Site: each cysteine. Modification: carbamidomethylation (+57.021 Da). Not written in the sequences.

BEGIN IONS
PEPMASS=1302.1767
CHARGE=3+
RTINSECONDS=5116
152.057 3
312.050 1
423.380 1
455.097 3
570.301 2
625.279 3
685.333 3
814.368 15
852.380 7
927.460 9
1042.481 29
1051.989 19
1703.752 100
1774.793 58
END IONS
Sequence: GPQQDS(ph)DS(ph)DDGEALGGNPMVAGFQDDVDIEDQTHGK
ID confidence: low, 60%
Runners-up: none of these [low, 40%]
Fragment matches: 570.301 y5, 685.333 y6, 814.368 y7, 927.460 y8, 1042.481 y9, 1703.752 y15, 852.380 y15++, 1774.793 y16

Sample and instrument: Sample species: Mus musculus. Recorded for this sample: extract: TiO2 phosphopeptide enrichment. Digestion protease: trypsin. Recorded on Q Exactive Plus.